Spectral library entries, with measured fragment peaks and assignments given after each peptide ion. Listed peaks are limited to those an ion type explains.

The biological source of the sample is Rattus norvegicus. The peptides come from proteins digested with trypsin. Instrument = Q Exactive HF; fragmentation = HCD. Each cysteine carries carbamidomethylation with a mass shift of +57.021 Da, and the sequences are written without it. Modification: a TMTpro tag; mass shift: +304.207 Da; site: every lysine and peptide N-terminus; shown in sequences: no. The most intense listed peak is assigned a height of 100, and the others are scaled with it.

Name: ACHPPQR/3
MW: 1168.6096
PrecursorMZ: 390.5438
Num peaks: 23
157.108 4 y(1)-H2O+
158.093 26 y(1)-NH3+
175.119 100 y(1)+
198.124 8 internal-PQ-CO
200.619 6 y(3)++
226.119 20 internal-PQ
235.119 5 internal-HP
249.145 17 y(4)++
286.151 13 y(2)-NH3+
303.177 13 y(2)+
305.214 47 intact tag
348.256 29 a(1)+
376.251 82 b(1)+
382.220 4 y(3)-H2O+
383.203 16 y(3)-NH3+
400.230 85 y(3)+
479.272 6 y(4)-H2O+
480.256 15 y(4)-NH3+
497.283 80 y(4)+
508.287 28 a(2)+
536.282 45 b(2)+
634.342 4 y(5)+
645.346 4 a(3)+
P(correct): 99%

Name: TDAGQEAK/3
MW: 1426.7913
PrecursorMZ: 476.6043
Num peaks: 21
158.092 11 internal-GQ-CO
186.087 10 internal-GQ
187.071 2 internal-DA
240.098 2 internal-QE-H2O
258.109 2 internal-QE
261.682 2 y(2)++
305.214 22 intact tag
378.267 2 a(1)+
406.262 7 b(1)+
451.320 57 y(1)+
503.278 2 b(2)-H2O+
521.289 100 b(2)+
522.357 37 y(2)+
564.330 5 a(3)+
592.326 33 b(3)+
631.336 4 b(4)-H2O+
633.392 5 y(3)-H2O+
649.347 23 b(4)+
651.400 8 y(3)+
749.410 4 a(5)+
777.405 7 b(5)+
P(correct): 99%

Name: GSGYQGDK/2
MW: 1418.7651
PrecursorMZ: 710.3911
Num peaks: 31
136.076 9 imm. Y
292.130 3 internal-YQ
301.115 2 internal-QGD
305.215 53 intact tag
334.241 8 a(1)+
349.152 3 internal-GYQ
362.236 36 b(1)+
421.273 10 a(2)+
449.268 23 b(2)+
451.320 100 y(1)+
478.295 5 a(3)+
488.279 3 b(3)-H2O+
506.290 34 b(3)+
548.336 2 y(2)-H2O+
566.348 15 y(2)+
605.359 3 y(3)-H2O+
623.369 46 y(3)+
641.359 36 a(4)+
669.353 38 b(4)+
701.384 2 prec-H2O++
733.416 6 y(4)-H2O+
734.400 12 y(4)-NH3+
751.428 19 y(4)+
769.417 15 a(5)+
797.412 37 b(5)+
854.433 10 b(6)+
914.488 8 y(5)+
952.436 3 b(7)-NH3+
969.461 41 b(7)+
971.511 7 y(6)+
1058.545 9 y(7)+
P(correct): 99%